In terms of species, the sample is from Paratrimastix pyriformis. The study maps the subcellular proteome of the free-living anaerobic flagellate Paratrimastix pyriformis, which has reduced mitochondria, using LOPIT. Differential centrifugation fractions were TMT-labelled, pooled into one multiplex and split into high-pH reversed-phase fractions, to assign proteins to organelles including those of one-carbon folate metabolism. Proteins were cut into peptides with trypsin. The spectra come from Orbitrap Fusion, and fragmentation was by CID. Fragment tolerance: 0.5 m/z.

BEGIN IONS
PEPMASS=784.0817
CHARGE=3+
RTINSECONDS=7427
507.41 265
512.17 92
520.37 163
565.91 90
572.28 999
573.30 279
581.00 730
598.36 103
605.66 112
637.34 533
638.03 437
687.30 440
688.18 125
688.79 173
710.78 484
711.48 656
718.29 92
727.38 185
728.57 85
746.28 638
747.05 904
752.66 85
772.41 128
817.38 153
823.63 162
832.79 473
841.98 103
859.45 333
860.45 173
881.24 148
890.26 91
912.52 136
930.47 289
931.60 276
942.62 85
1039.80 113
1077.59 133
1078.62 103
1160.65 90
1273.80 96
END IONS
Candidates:
  (tmt)-LVGVESQAM(ox)LFAATDPATQR - 90%
Mods: a TMT 6/10/11-plex tag on the N-terminus and oxidation on M9
Elemental formula: C99[13C]4H169N26[15N]O33S
Theoretical neutral mass: 2349.2201 Da
Mass error: +1.3 ppm
Bonds covered: 10 of 19
Protein: Methionyl-tRNA synthetase (PAPYR_8011, A0ABQ8UIQ8)
Residues: 201-220
Taxon: Paratrimastix pyriformis
Peak identities: b8 2+ = 507.41, y5 = 572.28, y5 iso1 = 573.30, b9 2+ = 581.00, b4 = 598.36, b10 2+ = 637.34, y6 = 687.30, y6 iso1 = 688.18, b11 2+ = 710.78, b5 = 727.38, b5 iso1 = 728.57, b12 2+ = 746.28, b14-H2O 2+ = 823.63, b14 2+ = 832.79, y8 = 859.45, y8 iso1 = 860.45, b15 2+ = 890.26, y9-H2O = 912.52, y9 = 930.47, b7 = 942.62, y10 = 1077.59, y10 iso1 = 1078.62, b9 = 1160.65, b10 = 1273.80